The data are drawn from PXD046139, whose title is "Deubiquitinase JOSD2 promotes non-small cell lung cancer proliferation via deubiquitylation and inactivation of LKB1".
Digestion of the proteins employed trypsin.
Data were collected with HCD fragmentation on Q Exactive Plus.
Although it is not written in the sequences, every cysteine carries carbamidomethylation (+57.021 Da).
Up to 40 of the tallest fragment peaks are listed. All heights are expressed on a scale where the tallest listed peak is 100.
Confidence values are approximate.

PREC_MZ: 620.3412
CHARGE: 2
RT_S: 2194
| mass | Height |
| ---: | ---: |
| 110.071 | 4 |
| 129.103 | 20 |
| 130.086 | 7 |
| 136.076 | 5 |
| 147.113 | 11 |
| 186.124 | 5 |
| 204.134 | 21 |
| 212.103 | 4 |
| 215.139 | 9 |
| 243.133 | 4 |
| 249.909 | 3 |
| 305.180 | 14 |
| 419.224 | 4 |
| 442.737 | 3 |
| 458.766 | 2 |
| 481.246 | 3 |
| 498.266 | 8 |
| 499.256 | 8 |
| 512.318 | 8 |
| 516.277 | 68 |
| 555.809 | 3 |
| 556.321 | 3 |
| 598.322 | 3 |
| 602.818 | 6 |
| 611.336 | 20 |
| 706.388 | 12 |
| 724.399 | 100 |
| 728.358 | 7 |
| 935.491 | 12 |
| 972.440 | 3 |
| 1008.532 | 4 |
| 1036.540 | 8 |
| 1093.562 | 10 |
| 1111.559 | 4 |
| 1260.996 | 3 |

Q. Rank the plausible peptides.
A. ELLRPDPNTGK
Assignment confidence: 0.99

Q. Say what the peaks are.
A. y1-H2O 129.103 | y1-NH3 130.086 | y1 147.113 | y2-H2O 186.124 | y2 204.134 | int PN 212.103 | a2 215.139 | b2 243.133 | y3 305.180 | y4 419.224 | y5-H2O 498.266 | b4 512.318 | y5 516.277 | parent-H2O++ 611.336 | b6-H2O 706.388 | b6 724.399 | y7 728.358 | b8 935.491 | b9 1036.540 | b10 1093.562